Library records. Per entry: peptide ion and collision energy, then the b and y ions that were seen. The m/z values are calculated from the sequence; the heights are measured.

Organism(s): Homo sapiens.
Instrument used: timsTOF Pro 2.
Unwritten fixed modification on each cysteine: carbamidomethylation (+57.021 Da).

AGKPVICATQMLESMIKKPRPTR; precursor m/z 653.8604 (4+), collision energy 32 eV
566.366/100 (b6)
1080.576/73 (y18(2+))
908.500/71 (y15(2+))
728.427/70 (y12(2+))
671.885/65 (y11(2+))
377.738/64 (y6(2+))
793.947/63 (y13(2+))
797.434/58 (b8)
354.214/54 (b4)
1130.110/54 (y19(2+))
607.364/52 (y10(2+))
1026.540/44 (b10)
449.744/43 (b9(2+))
257.161/42 (b3)
313.690/41 (y5(2+))
453.282/40 (b5)
1157.581/40 (b11)
513.774/39 (b10(2+))
882.563/39 (y7)
944.019/38 (y16(2+))
498.327/35 (y8(2+))
1024.034/33 (y17(2+))
563.848/30 (y9(2+))
726.397/25 (b7)
754.468/19 (y6)
994.031/18 (b18(2+))
363.702/9 (b7(2+))
529.320/8 (y4)
626.373/8 (y5)
857.976/8 (y14(2+))
898.482/8 (b9)

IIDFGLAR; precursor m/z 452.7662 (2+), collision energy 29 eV
563.330/100 (y5)
678.357/65 (y6)
791.441/35 (y7)
416.262/25 (y4)
342.202/16 (b3)
546.292/14 (b5)
359.240/13 (y3)
227.175/9 (b2)

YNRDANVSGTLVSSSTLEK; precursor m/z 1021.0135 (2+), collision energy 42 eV
577.319/100 (y5)
1078.491/90 (b10)
549.242/71 (b4)
1492.785/71 (y15)
1464.708/59 (b14)
620.279/36 (b5)
833.390/17 (b7)
1551.740/17 (b15)
1191.575/16 (b11)
1290.644/16 (b12)
434.215/14 (b3)

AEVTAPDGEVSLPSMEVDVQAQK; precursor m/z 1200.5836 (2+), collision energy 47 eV
472.240/100 (b5)
474.267/80 (y4)
688.362/78 (y6)
1344.683/78 (y12)
1047.514/68 (y9)
1530.783/65 (y14)
1169.568/59 (b12)
1231.599/53 (y11)
1056.484/34 (b11)
969.452/31 (b10)
870.384/30 (b9)
1431.715/15 (y13)
1134.546/14 (y10)

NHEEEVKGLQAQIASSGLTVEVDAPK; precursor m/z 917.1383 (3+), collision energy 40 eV
244.166/100 (y2)
381.152/91 (b3)
682.334/77 (b12(2+))
1273.663/76 (y13)
858.457/66 (y8)
1036.506/63 (b9)
738.305/61 (b6)
738.876/60 (b13(2+))
1363.660/59 (b12)
1202.626/56 (y12)
971.541/54 (y9)
1514.806/54 (y15)
1218.106/53 (b23(2+))
946.479/47 (b18(2+))
529.298/46 (y5)
510.194/44 (b4)
618.304/43 (b11(2+))
817.910/43 (b15(2+))
1006.555/42 (y20(2+))
913.997/41 (y18(2+))
637.335/39 (y13(2+))
1115.594/36 (y11)
1164.564/35 (b10)
774.394/33 (b14(2+))
1235.601/31 (b11)
639.237/30 (b5)
315.203/26 (y3)
430.230/24 (y4)
997.003/22 (b19(2+))
1185.132/21 (y23(2+))
866.400/20 (b7)
1249.653/19 (y24(2+))
1253.625/12 (b24(2+))
252.109/11 (b2)
757.409/11 (y7)
658.341/10 (y6)
757.907/10 (y15(2+))
1056.089/10 (y21(2+))
1111.058/10 (b21(2+))
558.301/9 (y11(2+))
1028.562/9 (y10)
1386.747/9 (y14)